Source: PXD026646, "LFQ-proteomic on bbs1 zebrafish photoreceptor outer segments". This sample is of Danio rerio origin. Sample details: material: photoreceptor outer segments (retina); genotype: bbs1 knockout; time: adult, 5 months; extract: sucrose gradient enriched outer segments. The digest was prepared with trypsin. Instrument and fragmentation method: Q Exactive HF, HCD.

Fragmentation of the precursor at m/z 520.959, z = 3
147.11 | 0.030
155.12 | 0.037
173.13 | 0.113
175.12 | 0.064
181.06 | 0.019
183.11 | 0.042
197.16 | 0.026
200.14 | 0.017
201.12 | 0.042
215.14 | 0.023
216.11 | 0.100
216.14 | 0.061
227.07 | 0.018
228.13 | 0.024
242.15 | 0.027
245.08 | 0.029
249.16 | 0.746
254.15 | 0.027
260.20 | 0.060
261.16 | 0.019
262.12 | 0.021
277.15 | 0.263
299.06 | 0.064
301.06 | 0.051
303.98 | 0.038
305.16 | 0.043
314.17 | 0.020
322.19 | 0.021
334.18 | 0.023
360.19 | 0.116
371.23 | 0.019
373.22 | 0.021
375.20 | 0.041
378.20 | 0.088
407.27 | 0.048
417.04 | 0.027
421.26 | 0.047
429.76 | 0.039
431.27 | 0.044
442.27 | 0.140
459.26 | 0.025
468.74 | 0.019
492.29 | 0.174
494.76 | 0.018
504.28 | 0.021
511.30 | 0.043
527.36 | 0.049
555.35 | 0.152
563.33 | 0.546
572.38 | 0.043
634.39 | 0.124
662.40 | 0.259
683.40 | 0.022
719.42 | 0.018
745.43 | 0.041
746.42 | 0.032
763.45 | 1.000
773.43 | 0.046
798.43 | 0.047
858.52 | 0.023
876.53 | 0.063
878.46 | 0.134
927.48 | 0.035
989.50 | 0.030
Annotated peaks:
* 147.11 = y1
* 260.20 = y2
* 407.27 = y3
* 261.16 = y4++
* 634.39 = y5
* 878.46 = y7
* 371.23 = b3
* 442.27 = b4
* 555.35 = b5
* 683.40 = b6
* 798.43 = b7
* 927.48 = b8
* 504.28 = y4-NH3
* 745.43 = y6-H2O
* 989.50 = y8-NH3
* 494.76 = y8-H2O++
* 527.36 = a5
* 314.17 = IEA internal
* 375.20 = INF internal
Candidates, best first: {"KIEALQDEINFLK": 0.99}
Mods: none
Elemental formula: C71H117N17O22
Theoretical neutral mass: 1559.8559 Da
Intensity explained: 19%
Precursor neutral mass: 1559.855 Da
Order taken from the database: K1-E3